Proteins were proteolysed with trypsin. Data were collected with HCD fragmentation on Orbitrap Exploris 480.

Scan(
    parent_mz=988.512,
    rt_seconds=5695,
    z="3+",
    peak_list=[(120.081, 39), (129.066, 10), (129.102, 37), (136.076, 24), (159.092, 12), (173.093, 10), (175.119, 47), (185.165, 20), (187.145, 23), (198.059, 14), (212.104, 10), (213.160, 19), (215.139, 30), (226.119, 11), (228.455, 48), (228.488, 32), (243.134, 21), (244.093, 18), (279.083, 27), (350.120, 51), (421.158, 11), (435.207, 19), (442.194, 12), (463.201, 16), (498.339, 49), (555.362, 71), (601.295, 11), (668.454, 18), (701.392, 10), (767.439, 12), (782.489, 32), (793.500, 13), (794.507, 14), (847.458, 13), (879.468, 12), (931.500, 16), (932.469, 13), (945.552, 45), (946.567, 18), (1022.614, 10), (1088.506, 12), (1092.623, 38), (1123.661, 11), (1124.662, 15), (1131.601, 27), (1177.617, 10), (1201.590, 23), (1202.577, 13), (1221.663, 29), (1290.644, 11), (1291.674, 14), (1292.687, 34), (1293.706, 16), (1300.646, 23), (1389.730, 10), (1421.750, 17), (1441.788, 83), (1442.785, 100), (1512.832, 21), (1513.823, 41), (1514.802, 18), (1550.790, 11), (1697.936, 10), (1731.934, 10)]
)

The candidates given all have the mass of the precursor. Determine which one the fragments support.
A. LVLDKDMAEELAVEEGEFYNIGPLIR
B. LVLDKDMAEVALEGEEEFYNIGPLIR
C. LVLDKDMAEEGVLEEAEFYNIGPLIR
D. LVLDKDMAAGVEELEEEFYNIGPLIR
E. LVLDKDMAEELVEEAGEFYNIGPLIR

Answer: C
Number of matched b and y ions: 9 for A, 9 for B, 12 for C, 9 for D and 9 for E.

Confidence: firm, 99%
Explained peaks:
y5+	555.362
y4+	498.339
y1+	175.119
y8+	945.552
imm(F)	120.081
y9+	1092.623
y7+	782.489
y10+	1221.663
imm(Y)	136.076
b12+	1300.646
a2+	185.165
b2+	213.160
y12+	1421.750
y13+	1550.790
b11++	601.295